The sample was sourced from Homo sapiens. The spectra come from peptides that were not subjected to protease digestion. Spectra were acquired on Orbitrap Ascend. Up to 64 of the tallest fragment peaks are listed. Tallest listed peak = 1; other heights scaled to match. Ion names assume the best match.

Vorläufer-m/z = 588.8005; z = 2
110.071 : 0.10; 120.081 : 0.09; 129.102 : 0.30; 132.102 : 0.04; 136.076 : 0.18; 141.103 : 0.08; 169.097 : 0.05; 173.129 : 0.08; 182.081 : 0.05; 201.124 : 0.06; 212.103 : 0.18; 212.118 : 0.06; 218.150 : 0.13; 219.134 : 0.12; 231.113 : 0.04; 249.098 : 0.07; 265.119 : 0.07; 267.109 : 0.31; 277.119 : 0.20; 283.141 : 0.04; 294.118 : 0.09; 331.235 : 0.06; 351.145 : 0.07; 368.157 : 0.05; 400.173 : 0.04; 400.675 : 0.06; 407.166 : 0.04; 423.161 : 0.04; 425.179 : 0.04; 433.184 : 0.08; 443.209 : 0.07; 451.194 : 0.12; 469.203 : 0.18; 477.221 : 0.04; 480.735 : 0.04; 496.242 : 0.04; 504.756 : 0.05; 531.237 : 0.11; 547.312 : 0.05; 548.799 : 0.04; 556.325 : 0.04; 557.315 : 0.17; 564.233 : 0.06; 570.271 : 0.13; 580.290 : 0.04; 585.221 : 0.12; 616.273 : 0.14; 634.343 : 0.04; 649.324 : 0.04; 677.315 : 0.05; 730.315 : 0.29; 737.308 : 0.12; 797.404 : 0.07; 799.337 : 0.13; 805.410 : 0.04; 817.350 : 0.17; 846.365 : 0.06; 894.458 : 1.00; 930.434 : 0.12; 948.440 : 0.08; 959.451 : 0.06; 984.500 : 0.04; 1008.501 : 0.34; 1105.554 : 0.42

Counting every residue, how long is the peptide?
A total of 11 residues.

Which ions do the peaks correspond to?
- y2, 218.150
- y3, 331.235
- y5, 547.312
- y6, 634.343
- y7, 797.404
- y8, 894.458
- y9, 1008.501
- y9 2+, 504.756
- y10, 1105.554
- b2, 169.097
- b3, 283.141
- b8, 846.365
- b9, 959.451
- y2-NH3, 201.124
- y9-NH3 2+, 496.242
- a2, 141.103
- p-NH3 2+, 580.290
- int(PYSSE), 564.233
- int(PYSSEI), 677.315
- immonium Y, 136.076

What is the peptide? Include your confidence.
1) APNPYSSEIKA (confident)

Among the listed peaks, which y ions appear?
y2, y3, y5, y6, y7, y8, y9 and y10.

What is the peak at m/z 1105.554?
The signal at m/z 1105.554 is annotated y10: the last 10 residues (PNPYSSEIKA), charge 1+.

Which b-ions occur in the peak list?
b2, b3, b8 and b9.

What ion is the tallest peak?
The ion observed at m/z 894.458 is y8. It represents the last 8 residues (PYSSEIKA), charge 1+.